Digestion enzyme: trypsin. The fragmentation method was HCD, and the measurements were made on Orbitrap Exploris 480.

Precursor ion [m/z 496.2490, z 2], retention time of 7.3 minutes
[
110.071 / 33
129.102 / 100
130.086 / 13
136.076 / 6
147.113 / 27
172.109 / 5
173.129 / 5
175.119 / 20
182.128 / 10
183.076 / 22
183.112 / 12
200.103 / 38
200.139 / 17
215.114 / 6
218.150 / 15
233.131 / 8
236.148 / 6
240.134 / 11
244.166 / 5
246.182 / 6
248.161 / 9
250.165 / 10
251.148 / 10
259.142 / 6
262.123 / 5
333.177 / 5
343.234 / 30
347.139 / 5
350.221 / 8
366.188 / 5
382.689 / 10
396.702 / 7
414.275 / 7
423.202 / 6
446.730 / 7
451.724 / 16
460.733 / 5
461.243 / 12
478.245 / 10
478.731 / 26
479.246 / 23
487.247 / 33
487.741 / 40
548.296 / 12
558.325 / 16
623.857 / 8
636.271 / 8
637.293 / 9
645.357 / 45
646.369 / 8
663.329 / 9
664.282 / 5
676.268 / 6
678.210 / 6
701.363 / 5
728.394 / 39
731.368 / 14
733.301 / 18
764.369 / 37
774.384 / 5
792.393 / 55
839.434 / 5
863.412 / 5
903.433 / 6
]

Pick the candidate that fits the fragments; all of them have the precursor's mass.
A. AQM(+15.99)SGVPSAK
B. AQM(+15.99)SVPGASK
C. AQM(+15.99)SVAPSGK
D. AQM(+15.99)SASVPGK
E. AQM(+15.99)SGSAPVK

E, peptide AQM(+15.99)SGSAPVK. In terms of matched b and y ions, the counts are 9 for A, 8 for B, 8 for C, 8 for D and 11 for E.

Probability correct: 99%
Interpreted peaks: {"y1-H2O": 129.102, "y8": 792.393, "y7": 645.357, "precursor-NH3²⁺": 487.741, "y8-CH4SO": 728.394, "b2": 200.103, "precursor-H2O²⁺": 487.247, "y3": 343.234, "y1": 147.113, "b2-NH3": 183.076, "y6": 558.325, "y9-H2O²⁺": 451.724, "y1-NH3": 130.086, "y8²⁺": 396.702, "y4": 414.275, "y9-NH3": 903.433, "y2": 246.182, "y8-H2O": 774.384, "y9²⁺": 460.733, "b3": 347.139, "a2": 172.109}